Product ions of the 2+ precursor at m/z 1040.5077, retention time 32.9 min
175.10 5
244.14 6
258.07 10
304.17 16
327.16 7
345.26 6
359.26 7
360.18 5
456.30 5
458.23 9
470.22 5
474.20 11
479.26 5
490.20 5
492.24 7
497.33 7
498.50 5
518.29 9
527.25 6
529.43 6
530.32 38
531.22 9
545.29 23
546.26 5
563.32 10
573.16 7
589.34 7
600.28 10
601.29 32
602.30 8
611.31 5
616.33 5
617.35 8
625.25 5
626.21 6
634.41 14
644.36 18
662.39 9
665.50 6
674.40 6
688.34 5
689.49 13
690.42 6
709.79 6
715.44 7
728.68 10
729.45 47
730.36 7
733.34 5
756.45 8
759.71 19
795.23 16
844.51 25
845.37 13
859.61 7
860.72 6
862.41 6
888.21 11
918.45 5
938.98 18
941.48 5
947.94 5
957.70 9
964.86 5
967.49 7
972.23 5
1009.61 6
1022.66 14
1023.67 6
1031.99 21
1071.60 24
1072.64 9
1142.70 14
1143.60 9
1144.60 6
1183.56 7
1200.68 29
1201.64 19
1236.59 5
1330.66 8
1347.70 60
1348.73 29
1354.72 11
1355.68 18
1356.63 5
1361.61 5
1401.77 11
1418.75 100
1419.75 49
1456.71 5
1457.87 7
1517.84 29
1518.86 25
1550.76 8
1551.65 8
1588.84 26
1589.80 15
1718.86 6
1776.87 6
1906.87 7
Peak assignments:
175.10  y1
304.17  y2
345.26  b4-H2O
474.20  b5-H2O
492.24  b5
530.32  y4
531.22  y4 isotope
545.29  b6-H2O
563.32  b6
601.29  y5
602.30  y5 isotope
634.41  a7
644.36  b7-H2O
662.39  b7
674.40  y11++
715.44  b8-H2O
729.45  y6
730.36  y6 isotope
733.34  b8
759.71  y13++
795.23  y14++
844.51  y7
845.37  y7 isotope
859.61  y15++
862.41  b9-H2O
888.21  y16++
957.70  y8
1009.61  b10
1071.60  y9
1072.64  y9 isotope
1183.56  y10-NH3
1200.68  y10
1201.64  y10 isotope
1236.59  b12
1330.66  y11-NH3
1347.70  y11
1348.73  y11 isotope
1401.77  y12-NH3
1418.75  y12
1419.75  y12 isotope
1517.84  y13
1518.86  y13 isotope
1550.76  b15
1551.65  b15 isotope
1588.84  y14
1589.80  y14 isotope
1776.87  b17
Sequences that fit:
* FGTGEAVAFENIDKAPEER (secure, 99%)
Molecular formula: C91H138N24O32; Theoretical neutral mass: 2078.9909 Da; Share of listed intensity explained: 68%; Cleavages seen: 15 of 18; Precursor neutral mass: 2079.001 Da; Stretches of unproven order: F1-T3, P16-E17

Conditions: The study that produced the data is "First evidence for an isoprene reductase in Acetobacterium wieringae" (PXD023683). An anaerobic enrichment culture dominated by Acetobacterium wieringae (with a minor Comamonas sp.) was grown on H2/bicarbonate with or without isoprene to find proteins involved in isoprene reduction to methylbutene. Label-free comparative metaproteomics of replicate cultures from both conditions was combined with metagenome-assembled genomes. Experimental condition: organism: enrichment culture (Acetobacterium wieringae and Comamonas sp.); material: cells; medium: H2/bicarbonate minimal medium; treatment: isoprene; time: 10 days. Enzyme used for proteolysis: trypsin. The instrument in this experiment was Orbitrap Fusion Lumos; ions were fragmented by HCD. Fragment m/z values are accurate only to about 0.5.